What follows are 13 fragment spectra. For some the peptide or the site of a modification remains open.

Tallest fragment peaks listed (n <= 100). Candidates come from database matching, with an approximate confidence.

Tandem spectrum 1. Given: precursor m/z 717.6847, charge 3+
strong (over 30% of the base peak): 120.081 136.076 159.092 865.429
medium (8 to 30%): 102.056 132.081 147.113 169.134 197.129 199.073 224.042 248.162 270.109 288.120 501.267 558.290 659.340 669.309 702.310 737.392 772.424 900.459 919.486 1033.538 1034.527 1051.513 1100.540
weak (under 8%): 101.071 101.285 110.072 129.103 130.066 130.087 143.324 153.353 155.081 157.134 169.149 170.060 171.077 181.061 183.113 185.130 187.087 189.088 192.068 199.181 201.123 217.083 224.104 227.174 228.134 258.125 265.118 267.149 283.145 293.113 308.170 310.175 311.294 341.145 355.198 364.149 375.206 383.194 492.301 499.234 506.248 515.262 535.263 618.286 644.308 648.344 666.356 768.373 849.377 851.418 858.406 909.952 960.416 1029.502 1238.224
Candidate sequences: no reliable match

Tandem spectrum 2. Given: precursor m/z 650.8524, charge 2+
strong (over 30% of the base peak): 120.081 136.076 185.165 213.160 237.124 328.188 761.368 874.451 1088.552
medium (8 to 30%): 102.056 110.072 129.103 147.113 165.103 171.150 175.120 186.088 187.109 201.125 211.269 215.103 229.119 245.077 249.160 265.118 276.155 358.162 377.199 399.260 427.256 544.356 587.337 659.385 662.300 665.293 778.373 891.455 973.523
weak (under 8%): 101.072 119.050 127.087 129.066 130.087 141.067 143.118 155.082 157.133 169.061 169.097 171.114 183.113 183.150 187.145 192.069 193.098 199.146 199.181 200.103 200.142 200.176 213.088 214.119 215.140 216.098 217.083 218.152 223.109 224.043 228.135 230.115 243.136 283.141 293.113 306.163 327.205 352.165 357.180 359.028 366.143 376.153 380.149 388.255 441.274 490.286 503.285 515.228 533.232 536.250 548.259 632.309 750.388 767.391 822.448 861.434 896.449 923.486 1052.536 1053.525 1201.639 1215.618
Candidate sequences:
1. VLDVIVNE(+14.02)EEK: 45%
2. VLDVIVNEE(+14.02)EK: 45%
Same sequence; the site is what is uncertain.
Explained peaks (first sequence):
imm E 102.06
y1-H2O 129.10
y1-NH3 130.09
y1 147.11
a2 185.17
b2 213.16
y2 276.16
internal-IVN 327.21
b3 328.19
internal-VNE(+14.02) 357.18
a4 399.26
b4 427.26
internal-LDVI 441.27
y4 548.26
y5 662.30
y6 761.37
y7 874.45
y8 973.52
y9 1088.55
y10 1201.64

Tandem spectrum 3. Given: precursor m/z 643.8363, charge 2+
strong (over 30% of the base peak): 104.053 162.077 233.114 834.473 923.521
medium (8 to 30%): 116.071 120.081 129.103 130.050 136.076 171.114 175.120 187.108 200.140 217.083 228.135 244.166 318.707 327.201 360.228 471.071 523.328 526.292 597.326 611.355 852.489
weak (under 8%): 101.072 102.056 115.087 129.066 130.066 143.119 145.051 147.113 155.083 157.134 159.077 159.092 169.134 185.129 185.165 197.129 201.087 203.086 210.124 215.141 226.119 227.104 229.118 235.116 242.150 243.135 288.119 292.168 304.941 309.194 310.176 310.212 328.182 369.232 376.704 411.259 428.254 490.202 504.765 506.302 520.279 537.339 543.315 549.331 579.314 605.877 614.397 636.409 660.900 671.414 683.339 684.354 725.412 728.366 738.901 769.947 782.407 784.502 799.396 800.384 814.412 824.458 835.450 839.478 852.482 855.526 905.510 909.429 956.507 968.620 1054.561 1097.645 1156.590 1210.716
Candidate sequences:
1. QVVPVLTDAMAE(+14.02): 90%
Share of listed intensity explained: 52%; Bond coverage: 8 of 11
Explained peaks:
a1 101.07
imm M 104.05
y1 162.08
internal-VP-CO 169.13
internal-VP 197.13
a2 200.14
internal-AM 203.09
b2-H2O 210.12
internal-LT 215.14
internal-TD 217.08
b2 228.14
y2 233.11
internal-TDA 288.12
b3-H2O 309.19
b3-NH3 310.18
internal-PVL 310.21
b3 327.20
internal-PVLT 411.26
b5-NH3 506.30
b5 523.33
internal-PVLTD 526.29
internal-PVLTDA 597.33
b6 636.41
b8-H2O 834.47
b8-NH3 835.45
b8 852.48
b9-H2O 905.51
b9 923.52
b10 1054.56

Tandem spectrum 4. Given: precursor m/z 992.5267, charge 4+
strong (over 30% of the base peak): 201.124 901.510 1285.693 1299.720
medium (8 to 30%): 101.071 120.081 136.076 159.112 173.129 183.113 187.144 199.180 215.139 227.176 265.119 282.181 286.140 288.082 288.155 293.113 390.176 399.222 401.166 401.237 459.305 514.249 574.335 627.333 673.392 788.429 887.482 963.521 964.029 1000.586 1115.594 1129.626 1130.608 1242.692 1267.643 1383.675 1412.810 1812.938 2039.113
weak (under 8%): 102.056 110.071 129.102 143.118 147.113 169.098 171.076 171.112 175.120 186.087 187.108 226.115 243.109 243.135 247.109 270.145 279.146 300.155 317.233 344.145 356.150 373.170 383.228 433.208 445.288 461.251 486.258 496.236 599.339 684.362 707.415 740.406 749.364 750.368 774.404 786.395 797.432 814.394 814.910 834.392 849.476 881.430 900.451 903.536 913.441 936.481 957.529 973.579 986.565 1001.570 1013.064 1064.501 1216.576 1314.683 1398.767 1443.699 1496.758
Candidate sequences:
1. ISVTYEGLVHDVEQGSTILLDDGLIGLEVLDVD(+14.02)AAKR: 50%
2. ISVTYEGLVHDVEQGSTILLDDGLIGLEVLDVDAAK(+14.02)R: 40%
Same sequence; the site is what is uncertain.
Explained peaks (first sequence):
imm Q 101.07
imm E 102.06
imm H 110.07
imm Y 136.08
internal-GL-CO 143.12
internal-SV-CO 159.11
internal-SV-H2O 169.10
internal-GL 171.11
a2 173.13
y1 175.12
b2-H2O 183.11
internal-QG 186.09
internal-SV 187.11
internal-TI-CO 187.14
internal-IL-CO 199.18
b2 201.12
internal-TI 215.14
internal-IL 227.18
internal-LE 243.14
internal-TY-H2O 247.11
internal-TY 265.12
internal-SVT-H2O 270.15
b3-H2O 282.18
internal-DGL 286.14
internal-DDG 288.08
internal-SVT 288.16
internal-YE 293.11
internal-EGL 300.16
internal-DVE 344.15
b4-H2O 383.23
internal-EGLV 399.22
internal-LDDG 401.17
b4 401.24
y4 445.29
y5 574.34
y6 673.39
b7 750.37
y7 788.43
b15++ 814.39
y16++ 849.48
y8 901.51
y18++ 963.52
y18++ isotope 964.03
y9 1000.59
y10 1129.63
y11 1242.69
y12 1299.72
y13 1412.81
y17 1812.94
y19 2039.11

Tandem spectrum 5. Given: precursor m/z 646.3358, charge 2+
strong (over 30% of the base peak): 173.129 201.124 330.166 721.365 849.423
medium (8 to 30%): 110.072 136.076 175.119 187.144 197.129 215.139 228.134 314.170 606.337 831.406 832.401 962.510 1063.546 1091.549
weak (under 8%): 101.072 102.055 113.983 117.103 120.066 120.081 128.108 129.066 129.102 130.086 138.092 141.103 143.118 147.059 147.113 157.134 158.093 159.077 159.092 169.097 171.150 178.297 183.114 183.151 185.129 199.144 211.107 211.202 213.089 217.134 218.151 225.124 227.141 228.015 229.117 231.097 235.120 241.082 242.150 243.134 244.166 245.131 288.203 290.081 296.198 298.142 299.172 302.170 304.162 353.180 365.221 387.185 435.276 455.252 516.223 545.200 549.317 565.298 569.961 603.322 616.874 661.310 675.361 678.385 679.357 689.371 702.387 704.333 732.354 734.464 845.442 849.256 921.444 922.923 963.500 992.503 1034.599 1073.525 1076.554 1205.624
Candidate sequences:
1. SIEIQN(+0.98)GNFLR: 99%
Share of listed intensity explained: 62%; Bond coverage: 9 of 10
Explained peaks:
imm Q 101.07
imm E 102.06
imm F 120.08
y1-NH3 158.09
a2 173.13
y1 175.12
b2-H2O 183.11
b2 201.12
internal-IE-CO 215.14
internal-IE-H2O 225.12
internal-IQ 242.15
internal-IE 243.13
y2 288.20
a3 302.17
b3 330.17
y3 435.28
y4 549.32
y5 606.34
y6-NH3 704.33
y6 721.37
y7-NH3 832.40
y7 849.42
y8 962.51
y9 1091.55

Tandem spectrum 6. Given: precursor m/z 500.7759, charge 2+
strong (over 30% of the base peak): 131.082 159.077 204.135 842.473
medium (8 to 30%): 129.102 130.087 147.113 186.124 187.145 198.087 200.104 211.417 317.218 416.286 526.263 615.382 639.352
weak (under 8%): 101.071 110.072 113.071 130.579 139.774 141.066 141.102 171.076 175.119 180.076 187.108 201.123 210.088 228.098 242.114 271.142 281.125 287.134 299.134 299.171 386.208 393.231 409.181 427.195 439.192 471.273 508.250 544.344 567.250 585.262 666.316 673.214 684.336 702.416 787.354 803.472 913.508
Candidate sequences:
1. SAGT(-18.01)SAQVLGK: 55%
Explained peaks:
imm Q 101.07
y1-H2O 129.10
y1-NH3 130.09
a2 131.08
b2-H2O 141.07
y1 147.11
b2 159.08
internal-T(-18.01)S 171.08
y2-H2O 186.12
y2-NH3 187.11
b3-H2O 198.09
internal-AQ 200.10
y2 204.14
internal-GT(-18.01)S-H2O 210.09
internal-GT(-18.01)S 228.10
internal-T(-18.01)SA 242.11
a4 271.14
b4-H2O 281.13
internal-SAQ 287.13
b4 299.13
internal-AQV 299.17
y3 317.22
y8++ 393.23
y4 416.29
b6-H2O 439.19
y5 544.34
b7-H2O 567.25
b7 585.26
y6 615.38
b8-H2O 666.32
b8 684.34
y7 702.42
y9 842.47
y10 913.51

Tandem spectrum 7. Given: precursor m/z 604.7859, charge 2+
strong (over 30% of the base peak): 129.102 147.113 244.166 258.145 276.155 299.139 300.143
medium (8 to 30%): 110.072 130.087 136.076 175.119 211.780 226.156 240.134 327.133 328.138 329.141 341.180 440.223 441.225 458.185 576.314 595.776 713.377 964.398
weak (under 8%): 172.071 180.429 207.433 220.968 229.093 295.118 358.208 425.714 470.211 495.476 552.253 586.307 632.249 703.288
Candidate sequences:
1. NGGEHHAFNPK at M+1: 99%
Share of listed intensity explained: 37%; Bond coverage: 9 of 10
Explained peaks:
imm H 110.07
y1-H2O 129.10
y1-NH3 130.09
y1 147.11
b2 172.07
y2-H2O 226.16
b3 229.09
y2 244.17
y3-NH3 341.18
y3 358.21
y7++ 425.71
internal-HAFN 470.21
y5 576.31
precursor-NH3++ 595.78
b6 632.25
b7 703.29
y6 713.38
b9 964.40

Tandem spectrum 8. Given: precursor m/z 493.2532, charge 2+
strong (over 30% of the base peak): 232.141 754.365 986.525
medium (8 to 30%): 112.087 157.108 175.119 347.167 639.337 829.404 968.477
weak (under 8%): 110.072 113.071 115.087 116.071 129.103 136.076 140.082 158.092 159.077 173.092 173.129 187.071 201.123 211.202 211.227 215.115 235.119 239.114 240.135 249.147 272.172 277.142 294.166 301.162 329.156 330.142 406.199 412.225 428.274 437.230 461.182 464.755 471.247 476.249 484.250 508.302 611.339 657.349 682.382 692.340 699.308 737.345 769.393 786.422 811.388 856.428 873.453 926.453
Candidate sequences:
1. RHTIMN(+0.98)GR: 99%
Share of listed intensity explained: 62%; Bond coverage: 6 of 7
Explained peaks:
imm H 110.07
imm R-NH3 112.09
y1-H2O 157.11
y1-NH3 158.09
y1 175.12
y2-NH3 215.12
y2 232.14
internal-HT 239.11
b2-NH3 277.14
b2 294.17
y3-H2O 329.16
y3-NH3 330.14
y3 347.17
b7++ 406.20
y4-NH3 461.18
precursor-H2O++ 484.25
b4 508.30
b5 639.34
y6 692.34
b6-NH3 737.35
b6 754.37
b7 811.39
y7 829.40

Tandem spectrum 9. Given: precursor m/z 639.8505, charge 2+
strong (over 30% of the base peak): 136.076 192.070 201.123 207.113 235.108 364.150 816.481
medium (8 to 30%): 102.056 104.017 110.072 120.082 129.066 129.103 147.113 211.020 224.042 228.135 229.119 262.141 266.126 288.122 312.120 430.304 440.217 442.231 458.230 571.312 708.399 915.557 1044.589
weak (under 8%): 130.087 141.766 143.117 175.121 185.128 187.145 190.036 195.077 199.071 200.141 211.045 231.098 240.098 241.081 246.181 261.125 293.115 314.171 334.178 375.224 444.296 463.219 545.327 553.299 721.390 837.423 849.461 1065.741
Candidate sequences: no reliable match

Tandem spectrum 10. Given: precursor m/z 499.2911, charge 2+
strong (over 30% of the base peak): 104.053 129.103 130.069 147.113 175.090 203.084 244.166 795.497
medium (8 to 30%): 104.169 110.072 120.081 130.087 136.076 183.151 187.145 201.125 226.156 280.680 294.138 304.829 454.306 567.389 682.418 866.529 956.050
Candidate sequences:
1. MALDLPLPK: 99%
Share of listed intensity explained: 76%; Bond coverage: 7 of 8; Cleavage: one end was not made by the enzyme
Explained peaks:
imm M 104.05
y1-H2O 129.10
y1-NH3 130.09
y1 147.11
a2 175.09
b2 203.08
y2-H2O 226.16
y2 244.17
y4 454.31
y5 567.39
y6 682.42
y7 795.50
y8 866.53

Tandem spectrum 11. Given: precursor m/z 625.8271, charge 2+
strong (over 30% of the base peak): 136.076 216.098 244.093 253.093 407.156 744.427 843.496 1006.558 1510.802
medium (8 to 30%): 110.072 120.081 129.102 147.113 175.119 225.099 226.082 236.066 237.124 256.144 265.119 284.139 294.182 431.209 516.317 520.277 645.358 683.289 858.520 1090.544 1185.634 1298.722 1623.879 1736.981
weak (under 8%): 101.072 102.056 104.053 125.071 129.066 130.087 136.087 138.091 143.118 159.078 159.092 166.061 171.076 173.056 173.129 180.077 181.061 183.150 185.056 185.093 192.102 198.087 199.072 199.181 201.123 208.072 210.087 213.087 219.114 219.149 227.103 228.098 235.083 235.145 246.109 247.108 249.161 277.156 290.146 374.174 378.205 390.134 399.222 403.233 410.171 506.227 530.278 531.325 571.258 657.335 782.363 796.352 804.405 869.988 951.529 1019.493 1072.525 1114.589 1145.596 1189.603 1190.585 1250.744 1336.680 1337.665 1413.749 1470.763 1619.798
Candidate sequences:
1. NEYVVELIDR at M+1: 99%
Share of listed intensity explained: 36%; Bond coverage: 8 of 9
Explained peaks:
imm E 102.06
imm Y 136.08
y1 175.12
a2 216.10
b2-H2O 226.08
b2 244.09
y2 290.15
b3-NH3 390.13
y3 403.23
b3 407.16
b4 506.23
y4 516.32
y5 645.36
y6 744.43
y7 843.50
y8 1006.56

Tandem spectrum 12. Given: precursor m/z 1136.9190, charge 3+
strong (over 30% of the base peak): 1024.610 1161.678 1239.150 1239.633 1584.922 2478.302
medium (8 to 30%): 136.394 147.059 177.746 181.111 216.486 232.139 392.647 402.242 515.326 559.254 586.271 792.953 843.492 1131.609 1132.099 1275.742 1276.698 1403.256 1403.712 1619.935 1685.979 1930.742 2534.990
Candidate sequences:
1. GASC[+71.0371]TITNIGSAGGQ[+0.9840]WFTPVINHPEVAILGIGR: 80%
Explained peaks:
y2 232.14
y4 402.24
y5 515.33
b6-H2O 586.27
y15++ 792.95
y16++ 843.49
y10 1024.61
y21++ 1131.61
y11 1161.68
y24++ 1239.15
y12 1275.74
y27++ 1403.26
y15 1584.92
y16 1685.98

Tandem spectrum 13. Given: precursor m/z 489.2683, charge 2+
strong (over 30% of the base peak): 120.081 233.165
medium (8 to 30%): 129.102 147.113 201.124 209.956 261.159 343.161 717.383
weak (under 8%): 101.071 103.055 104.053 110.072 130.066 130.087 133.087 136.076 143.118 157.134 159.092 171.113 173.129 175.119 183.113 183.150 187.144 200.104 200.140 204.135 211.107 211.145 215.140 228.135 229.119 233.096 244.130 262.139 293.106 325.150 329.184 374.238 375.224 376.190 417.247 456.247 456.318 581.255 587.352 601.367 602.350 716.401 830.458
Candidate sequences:
1. FIDINLN(+0.98)K: 99%
Share of listed intensity explained: 77%; Bond coverage: 6 of 7
Explained peaks:
imm F 120.08
y1-H2O 129.10
y1-NH3 130.09
y1 147.11
internal-IN-CO 200.14
internal-ID-CO 201.12
internal-IN 228.14
internal-ID 229.12
a2 233.17
y2-H2O 244.13
b2 261.16
y2 262.14
internal-DIN 343.16
y3 375.22
b3 376.19
internal-IDIN 456.25
y5 602.35
b6 716.40
y6 717.38
y7 830.46

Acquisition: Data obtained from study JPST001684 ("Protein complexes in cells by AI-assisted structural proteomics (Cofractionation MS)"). Organism of origin: Bacillus subtilis subsp. subtilis str. 168. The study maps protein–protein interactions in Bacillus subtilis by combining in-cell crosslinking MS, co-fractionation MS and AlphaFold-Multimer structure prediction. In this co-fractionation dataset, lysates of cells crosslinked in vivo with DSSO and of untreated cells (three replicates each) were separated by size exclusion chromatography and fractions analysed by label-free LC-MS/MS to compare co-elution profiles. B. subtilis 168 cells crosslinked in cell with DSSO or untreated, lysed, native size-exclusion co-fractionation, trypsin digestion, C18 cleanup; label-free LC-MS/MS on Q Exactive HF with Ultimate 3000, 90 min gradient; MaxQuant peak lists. Proteins were proteolysed with trypsin.